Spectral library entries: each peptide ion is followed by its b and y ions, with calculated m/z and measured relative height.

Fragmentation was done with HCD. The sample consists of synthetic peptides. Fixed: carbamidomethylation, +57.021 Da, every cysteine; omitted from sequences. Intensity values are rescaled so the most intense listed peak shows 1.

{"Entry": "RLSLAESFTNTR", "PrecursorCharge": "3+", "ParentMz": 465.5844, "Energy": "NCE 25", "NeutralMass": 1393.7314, "mass_to_charge": [175.119,246.132,270.192,271.176,276.167,319.666,335.698,357.224,363.182,379.214,390.210,427.704,470.309,491.257,503.272,541.346,638.326,670.388,725.358,757.420,854.400,904.489,925.437], "height": [0.034,0.047,0.013,0.059,0.061,0.102,0.033,0.073,0.030,0.045,0.290,0.004,0.544,1.000,0.042,0.719,0.396,0.585,0.467,0.318,0.097,0.061,0.005], "ion": ["y1","y4 2+","b2","b5 2+","y2","y5 2+","b6 2+","b3","y6 2+","b7 2+","y3","y7 2+","b4","y4","b9 2+","b5","y5","b6","y6","b7","y7","b8","y8"]}

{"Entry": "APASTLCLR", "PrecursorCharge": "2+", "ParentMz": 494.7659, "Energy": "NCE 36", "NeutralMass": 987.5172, "mass_to_charge": [169.097,175.119,240.134,288.203,448.234,459.247,561.318,662.365,749.397,820.435,917.487], "height": [0.530,0.167,0.052,0.045,0.138,0.127,0.157,0.264,0.825,1.000,0.100], "ion": ["b2","y1","b3","y2","y3","y8 2+","y4","y5","y6","y7","y8"]}

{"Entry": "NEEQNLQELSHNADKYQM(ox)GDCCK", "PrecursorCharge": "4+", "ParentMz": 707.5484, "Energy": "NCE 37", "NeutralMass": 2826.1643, "mass_to_charge": [147.113,244.093,307.143,373.135,467.174,501.194,548.218,582.201,603.241,615.237,639.223,657.938,696.273,728.321,749.331,753.294,786.258,821.824,865.340,914.316,921.882,986.403,1050.433,1077.380,1106.975,1123.493,1205.475,1320.502,1391.539,1505.582], "height": [0.268,1.000,0.644,0.422,0.882,0.046,0.104,0.178,0.081,0.047,0.788,0.043,0.092,0.070,0.104,0.157,0.365,0.160,0.256,0.168,0.121,0.107,0.098,0.268,0.074,0.039,0.121,0.057,0.074,0.072], "ion": ["y1","b2","y2","b3","y3","b4","y13 3+","y4","y9 2+","b5","y5","y16 3+","y11 2+","b6","b19 3+","y12 2+","y6","y13 2+","y14 2+","y7","y15 2+","y16 2+","y17 2+","y8","y18 2+","b19 2+","y9","y10","y11","y12"]}

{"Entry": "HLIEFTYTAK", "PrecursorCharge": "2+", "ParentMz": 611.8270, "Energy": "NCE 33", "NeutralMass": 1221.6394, "mass_to_charge": [147.113,218.150,251.150,319.198,364.234,371.200,482.261,493.277,503.256,583.309,640.345,730.377,741.393,859.420,904.456,972.504,1005.504,1076.541,1085.588], "height": [0.202,0.198,1.000,0.234,0.139,0.023,0.132,0.100,0.020,0.104,0.088,0.136,0.128,0.203,0.051,0.586,0.024,0.017,0.212], "ion": ["y1","y2","b2","y3","b3","b6 2+","y4","b4","b8 2+","y5","b5","y6","b6","y7","b7","y8","b8","b9","y9"]}